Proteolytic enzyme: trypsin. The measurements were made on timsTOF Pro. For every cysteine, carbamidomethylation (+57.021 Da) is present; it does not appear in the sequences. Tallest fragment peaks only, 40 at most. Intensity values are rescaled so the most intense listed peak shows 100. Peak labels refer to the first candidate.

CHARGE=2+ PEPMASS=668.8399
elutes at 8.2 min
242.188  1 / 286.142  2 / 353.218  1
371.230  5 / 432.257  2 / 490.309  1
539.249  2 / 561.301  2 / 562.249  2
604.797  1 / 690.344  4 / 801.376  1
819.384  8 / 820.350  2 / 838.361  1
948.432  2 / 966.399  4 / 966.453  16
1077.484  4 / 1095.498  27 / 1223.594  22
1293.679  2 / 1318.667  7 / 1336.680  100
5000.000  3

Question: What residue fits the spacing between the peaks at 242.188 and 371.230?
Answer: It works out to 129.042, which fits glutamate (E) (residue mass 129.043).

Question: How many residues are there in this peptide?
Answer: It has 10 residues.

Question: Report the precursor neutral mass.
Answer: In daltons, 1335.665, from (m/z − 1.00728) × 2.

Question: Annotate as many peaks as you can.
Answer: 432.257 [y3], 561.301 [y4], 690.344 [y5], 819.384 [y6], 966.453 [y7], 1095.498 [y8], 1223.594 [y9], 242.188 [b2], 371.230 [b3], 801.376 [y6-H2O], 1077.484 [y8-H2O], 539.249 [y8-H2O(2+)], 353.218 [b3-H2O], 1336.680 [precursor]

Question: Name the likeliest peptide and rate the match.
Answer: {"LKEFEEEREK": "99%"}

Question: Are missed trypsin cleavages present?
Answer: Missed cleavages: 2; C-terminal to K2 and R8.

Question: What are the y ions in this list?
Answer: y3, y4, y5, y6, y7, y8 and y9.